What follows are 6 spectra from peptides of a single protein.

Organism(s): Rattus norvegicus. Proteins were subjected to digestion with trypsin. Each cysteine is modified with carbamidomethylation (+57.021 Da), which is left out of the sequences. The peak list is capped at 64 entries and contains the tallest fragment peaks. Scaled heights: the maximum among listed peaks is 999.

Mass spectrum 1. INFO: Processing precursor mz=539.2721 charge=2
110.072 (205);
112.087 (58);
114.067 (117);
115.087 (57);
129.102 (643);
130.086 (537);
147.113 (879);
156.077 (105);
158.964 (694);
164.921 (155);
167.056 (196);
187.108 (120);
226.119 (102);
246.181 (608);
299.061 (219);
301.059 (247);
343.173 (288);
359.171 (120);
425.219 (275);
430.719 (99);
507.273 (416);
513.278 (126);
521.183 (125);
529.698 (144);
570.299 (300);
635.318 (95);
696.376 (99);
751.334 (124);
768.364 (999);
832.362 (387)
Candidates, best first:
1) RADLGGM[+15.9949]DVK, 0.99
Matched peaks: Imm-R-NH3 = 112.087, y1-H2O = 129.102, y1-NH3 = 130.086, y1 = 147.113, y2 = 246.181, b3 = 343.173, b7^2 = 359.171, prec-CH4SO^2 = 507.273, b5 = 513.278, b6 = 570.299, b8-CH4SO = 768.364, b8 = 832.362

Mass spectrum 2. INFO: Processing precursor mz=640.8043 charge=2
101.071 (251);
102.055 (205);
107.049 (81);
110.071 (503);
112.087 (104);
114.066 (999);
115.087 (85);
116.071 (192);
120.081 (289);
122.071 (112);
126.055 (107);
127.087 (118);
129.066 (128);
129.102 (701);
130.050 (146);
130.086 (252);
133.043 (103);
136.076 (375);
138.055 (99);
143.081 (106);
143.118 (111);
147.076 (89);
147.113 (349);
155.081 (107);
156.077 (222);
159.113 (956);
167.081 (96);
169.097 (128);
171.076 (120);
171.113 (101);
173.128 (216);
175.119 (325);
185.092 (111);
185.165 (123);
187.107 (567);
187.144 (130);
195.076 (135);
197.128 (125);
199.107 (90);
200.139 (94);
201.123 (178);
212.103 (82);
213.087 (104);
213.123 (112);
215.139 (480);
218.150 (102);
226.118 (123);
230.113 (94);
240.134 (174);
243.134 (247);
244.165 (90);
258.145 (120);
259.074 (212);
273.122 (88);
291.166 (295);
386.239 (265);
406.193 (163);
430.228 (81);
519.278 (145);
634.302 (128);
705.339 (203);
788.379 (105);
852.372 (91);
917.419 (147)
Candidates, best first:
1) SVIEM[+15.9949]ADLDGSK, 0.99
Matched peaks: Imm-E = 102.055, y1-H2O = 129.102, y1-NH3 = 130.086, y1 = 147.113, a2 = 159.113, b2-H2O = 169.097, b2 = 187.107, y3 = 291.166, y4 = 406.193, y5 = 519.278, y6 = 634.302, y7 = 705.339, y8-CH4SO = 788.379, y8 = 852.372, y9-CH4SO = 917.419

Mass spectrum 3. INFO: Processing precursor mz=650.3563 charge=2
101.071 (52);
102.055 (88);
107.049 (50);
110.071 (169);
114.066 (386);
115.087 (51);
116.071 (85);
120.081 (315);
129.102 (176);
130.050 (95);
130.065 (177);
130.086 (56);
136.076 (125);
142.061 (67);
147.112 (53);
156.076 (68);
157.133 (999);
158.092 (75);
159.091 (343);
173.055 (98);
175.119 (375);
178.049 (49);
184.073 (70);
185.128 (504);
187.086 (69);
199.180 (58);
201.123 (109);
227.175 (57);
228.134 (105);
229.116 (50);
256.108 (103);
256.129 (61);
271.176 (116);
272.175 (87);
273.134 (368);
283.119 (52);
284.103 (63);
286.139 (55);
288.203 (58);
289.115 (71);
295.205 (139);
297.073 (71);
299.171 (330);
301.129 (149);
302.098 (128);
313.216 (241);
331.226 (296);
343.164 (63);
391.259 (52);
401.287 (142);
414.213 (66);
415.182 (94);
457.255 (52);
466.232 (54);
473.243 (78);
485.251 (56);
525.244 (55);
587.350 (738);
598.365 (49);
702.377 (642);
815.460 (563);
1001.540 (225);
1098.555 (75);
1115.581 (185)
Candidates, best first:
1) AINWIDGEILR, 0.99
Matched peaks: Imm-E = 102.055, a2 = 157.133, y1-NH3 = 158.092, Imm-W = 159.091, int DG = 173.055, y1 = 175.119, b2 = 185.128, int IL-CO = 199.180, int ID-CO = 201.123, int IL = 227.175, int IN = 228.134, int ID = 229.116, a3 = 271.176, int NW-CO = 273.134, int IDG = 286.139, y2 = 288.203, b3 = 299.171, int NW = 301.129, int DGE = 302.098, y3 = 401.287, int INW = 414.213, int IDGE = 415.182, a4 = 457.255, b4 = 485.251, y5 = 587.350, y6 = 702.377, y7 = 815.460, y8 = 1001.540, y9-NH3 = 1098.555, y9 = 1115.581

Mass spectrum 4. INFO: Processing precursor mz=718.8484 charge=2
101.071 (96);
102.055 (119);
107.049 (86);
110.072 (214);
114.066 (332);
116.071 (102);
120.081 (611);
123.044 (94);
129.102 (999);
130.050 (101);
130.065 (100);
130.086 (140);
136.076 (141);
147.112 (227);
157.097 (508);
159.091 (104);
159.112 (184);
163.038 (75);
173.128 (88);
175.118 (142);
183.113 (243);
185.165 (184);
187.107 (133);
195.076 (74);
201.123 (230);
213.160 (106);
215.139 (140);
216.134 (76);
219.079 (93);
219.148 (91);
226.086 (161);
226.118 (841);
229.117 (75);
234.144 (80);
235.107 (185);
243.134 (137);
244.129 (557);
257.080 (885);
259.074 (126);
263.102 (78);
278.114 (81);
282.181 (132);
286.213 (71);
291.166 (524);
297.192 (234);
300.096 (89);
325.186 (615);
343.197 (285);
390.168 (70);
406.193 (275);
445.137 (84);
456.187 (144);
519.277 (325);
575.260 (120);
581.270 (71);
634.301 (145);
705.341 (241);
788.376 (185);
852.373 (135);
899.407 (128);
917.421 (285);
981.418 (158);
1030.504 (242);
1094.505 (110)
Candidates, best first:
1) [+43.0058]-LSVIEM[+15.9949]ADLDGSK, 0.90
Matched peaks: Imm-E = 102.055, a1 = 129.102, y1-NH3 = 130.086, y1 = 147.112, b1 = 157.097, int SV-CO = 159.112, int VI-CO = 185.165, int SV = 187.107, int DL-CO = 201.123, int VI = 213.160, int IE-CO = 215.139, a2 = 216.134, int M[+15.9949]A = 219.079, b2-H2O = 226.118, int DL = 229.117, y2 = 234.144, int IE = 243.134, b2 = 244.129, y3 = 291.166, b3-H2O = 325.186, b3 = 343.197, int IEM[+15.9949] = 390.168, y4 = 406.193, y5 = 519.277, y6 = 634.301, y7 = 705.341, y8-CH4SO = 788.376, y8 = 852.373, y9-CH4SO = 917.421, y9 = 981.418, y10-CH4SO = 1030.504, y10 = 1094.505

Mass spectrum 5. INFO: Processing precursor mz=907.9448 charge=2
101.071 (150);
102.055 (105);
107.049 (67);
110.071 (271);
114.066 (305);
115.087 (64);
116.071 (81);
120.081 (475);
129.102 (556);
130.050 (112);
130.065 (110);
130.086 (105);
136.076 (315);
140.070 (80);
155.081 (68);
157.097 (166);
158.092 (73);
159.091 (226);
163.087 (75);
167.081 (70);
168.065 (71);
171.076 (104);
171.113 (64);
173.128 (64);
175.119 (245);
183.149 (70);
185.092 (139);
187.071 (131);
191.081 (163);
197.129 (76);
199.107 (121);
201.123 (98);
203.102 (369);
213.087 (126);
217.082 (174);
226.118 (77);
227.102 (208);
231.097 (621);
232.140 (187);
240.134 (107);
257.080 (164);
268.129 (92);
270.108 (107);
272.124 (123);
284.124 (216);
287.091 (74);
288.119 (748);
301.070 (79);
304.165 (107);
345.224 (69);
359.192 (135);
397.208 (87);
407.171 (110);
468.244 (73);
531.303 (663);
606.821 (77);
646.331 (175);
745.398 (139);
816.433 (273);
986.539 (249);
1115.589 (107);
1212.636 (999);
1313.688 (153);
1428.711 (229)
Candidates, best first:
1) TEGVDTPEGLAVDWIGR, 0.99
Matched peaks: Imm-E = 102.055, int GV-CO = 129.102, int GV = 157.097, y1-NH3 = 158.092, Imm-W = 159.091, int GL = 171.113, y1 = 175.119, int EG = 187.071, int TP = 199.107, a2 = 203.102, b2-H2O = 213.087, int DT = 217.082, int PE = 227.102, b2 = 231.097, y2 = 232.140, b3-H2O = 270.108, int GVD = 272.124, int PEG = 284.124, b3 = 288.119, y3 = 345.224, int PEGL = 397.208, int PEGLA = 468.244, y4 = 531.303, y11^2 = 606.821, y5 = 646.331, y6 = 745.398, y7 = 816.433, y9 = 986.539, y10 = 1115.589, y11 = 1212.636, y12 = 1313.688, y13 = 1428.711

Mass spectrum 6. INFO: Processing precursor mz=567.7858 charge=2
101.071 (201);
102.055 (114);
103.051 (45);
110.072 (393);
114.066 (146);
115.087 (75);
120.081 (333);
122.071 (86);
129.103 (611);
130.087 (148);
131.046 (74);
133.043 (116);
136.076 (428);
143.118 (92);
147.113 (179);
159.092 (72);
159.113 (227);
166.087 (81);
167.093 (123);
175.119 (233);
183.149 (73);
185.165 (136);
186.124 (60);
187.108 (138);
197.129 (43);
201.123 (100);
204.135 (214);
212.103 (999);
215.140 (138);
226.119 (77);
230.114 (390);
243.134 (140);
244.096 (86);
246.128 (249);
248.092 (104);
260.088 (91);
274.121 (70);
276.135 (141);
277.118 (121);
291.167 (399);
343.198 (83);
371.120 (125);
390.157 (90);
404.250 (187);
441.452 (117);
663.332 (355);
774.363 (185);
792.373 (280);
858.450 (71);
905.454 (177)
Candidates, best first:
1) [+43.0058]-SVIEGSDLSGK, 0.90
Matched peaks: Imm-E = 102.055, a1 = 103.051, y1-H2O = 129.103, y1-NH3 = 130.087, b1 = 131.046, y1 = 147.113, y2-H2O = 186.124, y2-NH3 = 187.108, int LS = 201.123, y2 = 204.135, b2-H2O = 212.103, int IE-CO = 215.140, b2 = 230.114, int IE = 243.134, int GSD = 260.088, y3 = 291.167, b3 = 343.198, y4 = 404.250, y7 = 663.332, y8-H2O = 774.363, y8 = 792.373, y9 = 905.454

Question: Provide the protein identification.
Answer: Pro-epidermal growth factor (Egf, P07522).

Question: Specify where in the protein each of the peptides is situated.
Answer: AINWIDGEILR (123-133), RADLGGMDVK (185-194), TEGVDTPEGLAVDWIGR (553-569), SVIEGSDLSGK (579-589), LSVIEMADLDGSK (665-677), SVIEMADLDGSK (666-677).

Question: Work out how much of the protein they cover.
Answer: Sequence coverage is 5% (62 of 1133 residues).